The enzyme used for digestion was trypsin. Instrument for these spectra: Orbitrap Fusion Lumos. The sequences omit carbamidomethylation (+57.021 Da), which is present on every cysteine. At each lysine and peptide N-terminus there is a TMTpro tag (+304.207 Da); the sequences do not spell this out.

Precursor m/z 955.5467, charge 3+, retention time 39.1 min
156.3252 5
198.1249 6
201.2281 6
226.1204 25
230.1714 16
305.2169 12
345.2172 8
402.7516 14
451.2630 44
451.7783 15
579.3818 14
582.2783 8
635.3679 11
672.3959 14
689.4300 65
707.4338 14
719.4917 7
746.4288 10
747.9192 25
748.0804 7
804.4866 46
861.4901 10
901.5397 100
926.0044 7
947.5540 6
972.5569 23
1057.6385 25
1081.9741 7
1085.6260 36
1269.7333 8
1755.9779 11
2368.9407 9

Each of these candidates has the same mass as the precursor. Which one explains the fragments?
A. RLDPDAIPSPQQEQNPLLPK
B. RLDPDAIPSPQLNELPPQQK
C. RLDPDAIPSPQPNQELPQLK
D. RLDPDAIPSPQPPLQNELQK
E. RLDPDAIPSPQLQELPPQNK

B, sequence RLDPDAIPSPQLNELPPQQK. Matches (b and y ions) = 8 for A, 15 for B, 8 for C, 9 for D and 8 for E.

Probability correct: 0.99
Ions assigned: 198.1249 int(PQ-CO), 226.1204 int(PQ), 305.2169 whole tag, 345.2172 b3++, 402.7516 y4++, 451.2630 b5++, 579.3818 y2, 635.3679 b9++, 672.3959 b3-NH3, 689.4300 b3, 707.4338 y3, 747.9192 b11++, 804.4866 y4, 861.4901 b13++, 901.5397 y5, 926.0044 b14++, 972.5569 b6, 1057.6385 a7, 1085.6260 b7, 1269.7333 b9